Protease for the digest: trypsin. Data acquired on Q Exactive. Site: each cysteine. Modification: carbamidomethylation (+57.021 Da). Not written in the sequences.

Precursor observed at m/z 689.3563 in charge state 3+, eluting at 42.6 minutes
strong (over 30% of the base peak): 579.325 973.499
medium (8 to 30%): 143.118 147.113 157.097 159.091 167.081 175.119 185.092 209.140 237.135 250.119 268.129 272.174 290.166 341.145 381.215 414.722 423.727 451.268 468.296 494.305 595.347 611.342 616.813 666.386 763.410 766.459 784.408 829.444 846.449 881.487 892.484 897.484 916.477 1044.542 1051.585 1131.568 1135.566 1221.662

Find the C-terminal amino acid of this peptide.
Lysine, i.e. K.

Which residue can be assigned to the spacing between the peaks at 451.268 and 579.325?
Spacing 128.057 -> glutamine (Q), residue mass 128.059.

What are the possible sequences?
{"HVTLQPSTASAGSYATLSFK": 0.99}

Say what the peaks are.
579.325: b5+
973.499: y9+
1131.568: y11+
237.135: b2+
381.215: y3+
1044.542: y10+
829.444: y7+
423.727: b8-H2O++
209.140: a2+
666.386: y6+
916.477: y8+
451.268: b4+
595.347: y5+
846.449: b8-H2O+
185.092: internal PS
157.097: internal PS-CO
147.113: y1+
290.166: b5++
167.081: internal PS-H2O
763.410: b7+

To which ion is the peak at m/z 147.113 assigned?
m/z 147.113 represents y1+, namely the last residue (K), charge 1+.

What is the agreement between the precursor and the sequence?
The error is -0.5 ppm relative to the theoretical m/z of 689.3566.

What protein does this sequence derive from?
YncI copper-binding domain-containing protein (FRAAL0091, Q0RUG7), residues 6 to 25.